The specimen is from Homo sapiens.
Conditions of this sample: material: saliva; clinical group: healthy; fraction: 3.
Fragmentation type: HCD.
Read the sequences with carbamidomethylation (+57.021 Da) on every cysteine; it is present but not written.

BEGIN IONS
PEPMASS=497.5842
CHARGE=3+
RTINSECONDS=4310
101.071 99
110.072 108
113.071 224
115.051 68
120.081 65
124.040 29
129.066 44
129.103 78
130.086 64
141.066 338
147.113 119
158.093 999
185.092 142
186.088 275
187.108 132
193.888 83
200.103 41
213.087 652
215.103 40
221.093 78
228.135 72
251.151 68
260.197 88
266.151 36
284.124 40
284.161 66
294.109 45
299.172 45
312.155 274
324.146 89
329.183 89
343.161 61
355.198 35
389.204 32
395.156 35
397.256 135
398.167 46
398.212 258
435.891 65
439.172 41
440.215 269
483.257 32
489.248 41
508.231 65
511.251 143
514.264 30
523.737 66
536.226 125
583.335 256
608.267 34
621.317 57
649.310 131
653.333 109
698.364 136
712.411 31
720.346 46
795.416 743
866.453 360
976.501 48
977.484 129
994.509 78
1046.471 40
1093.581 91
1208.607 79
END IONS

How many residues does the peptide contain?
The peptide is 13 residues long.

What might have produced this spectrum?
1) NAPDVQAPDWHLK	secure

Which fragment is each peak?
m/z 158.093: a2
m/z 795.416: y6
m/z 213.087: int PD
m/z 866.453: y7
m/z 186.088: b2
m/z 312.155: int PDV
m/z 440.215: int PDVQ
m/z 398.212: y6^2+
m/z 583.335: y4
m/z 511.251: int PDVQA
m/z 185.092: int PD-CO
m/z 698.364: y5
m/z 397.256: y3
m/z 187.108: int DV-CO
m/z 649.310: int PDWHL
m/z 977.484: y8-NH3
m/z 536.226: int PDWH
m/z 147.113: y1
m/z 653.333: y11^2+
m/z 110.072: immonium H
m/z 101.071: immonium Q
m/z 1093.581: y9
m/z 324.146: int WH
m/z 260.197: y2
m/z 1208.607: y10
m/z 994.509: y8
m/z 129.103: y1-H2O
m/z 228.135: int VQ
m/z 251.151: int HL
m/z 435.891: y11^3+
m/z 130.086: y1-NH3
m/z 343.161: int DVQ
m/z 976.501: y8-H2O
m/z 398.167: b4
m/z 299.172: int VQA
m/z 439.172: int DWH
m/z 489.248: y8-NH3^2+
m/z 200.103: int QA
m/z 284.124: int APD
m/z 215.103: int DV
m/z 608.267: b6-NH3
m/z 389.204: y6-H2O^2+